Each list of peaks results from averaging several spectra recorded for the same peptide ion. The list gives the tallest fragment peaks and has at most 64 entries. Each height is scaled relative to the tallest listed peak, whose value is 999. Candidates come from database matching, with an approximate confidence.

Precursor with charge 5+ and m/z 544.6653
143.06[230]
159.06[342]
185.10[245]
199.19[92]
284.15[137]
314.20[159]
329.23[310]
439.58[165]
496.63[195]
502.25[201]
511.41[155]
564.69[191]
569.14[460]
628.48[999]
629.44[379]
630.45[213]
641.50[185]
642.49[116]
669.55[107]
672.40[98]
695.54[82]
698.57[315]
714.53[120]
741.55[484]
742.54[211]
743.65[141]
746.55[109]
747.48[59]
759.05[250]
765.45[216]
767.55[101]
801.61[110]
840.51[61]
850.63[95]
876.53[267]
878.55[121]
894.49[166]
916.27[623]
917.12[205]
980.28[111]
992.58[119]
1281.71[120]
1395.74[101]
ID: AASAFPTDKPNSHNSSDNHLWLGPR - good, 90%
Elemental formula: C118H175N37O38
Theoretical neutral mass: 2718.2899 Da
Backbone bonds with an ion: 10 of 24
Matched peaks:
y3	329.23
y5	628.48
y6	741.55
y7	878.55
y8	992.58
y11	1281.71
y11^2	641.50
y12	1395.74
y12^2	698.57
y16^2	916.27
y17^2	980.28
b2	143.06
imm W	159.06
y5 iso1	629.44
y6 iso1	742.54

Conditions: Sample species: Zea mays. Precursor fragmentation: HCD. Low-resolution MS/MS; allow 0.5 m/z on fragment masses.